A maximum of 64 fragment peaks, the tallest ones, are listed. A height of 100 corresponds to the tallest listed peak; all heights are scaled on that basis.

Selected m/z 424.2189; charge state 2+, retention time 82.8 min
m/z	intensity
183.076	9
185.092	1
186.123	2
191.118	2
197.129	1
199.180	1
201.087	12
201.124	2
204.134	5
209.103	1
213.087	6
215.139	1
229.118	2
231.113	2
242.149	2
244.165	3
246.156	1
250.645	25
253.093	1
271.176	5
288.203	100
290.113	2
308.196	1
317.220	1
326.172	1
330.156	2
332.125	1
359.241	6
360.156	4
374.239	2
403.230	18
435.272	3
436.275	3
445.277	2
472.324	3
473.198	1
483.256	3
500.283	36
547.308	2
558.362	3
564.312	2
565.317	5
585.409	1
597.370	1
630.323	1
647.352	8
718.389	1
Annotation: {"288.203": "y2", "403.230": "y3", "500.283": "y4", "250.645": "y4++", "647.352": "y5", "718.389": "y6", "201.087": "b2", "271.176": "y2-NH3", "483.256": "y4-NH3", "630.323": "y5-NH3", "183.076": "b2-H2O", "185.092": "internal PD-CO", "201.124": "internal DI-CO", "213.087": "internal PD", "229.118": "internal DI", "326.172": "internal PDI", "360.156": "internal FPD"}
Top candidate: EAFPDIR (prob. 0.99)
Calculated monoisotopic mass: 846.4236 Da
Precursor error: -0.4 ppm
Share of listed intensity explained: 79%
Backbone bonds with an ion: 5 of 6
Protein's organism: Chlorobaculum tepidum

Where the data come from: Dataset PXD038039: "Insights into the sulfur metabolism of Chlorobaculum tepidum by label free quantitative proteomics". Sample source (organism): Chlorobaculum tepidum TLS. Conditions of this sample: material: whole cell lysate; time: 20 hours post incubation. The protein sample was treated with trypsin for digestion. Fragmentation was done with HCD.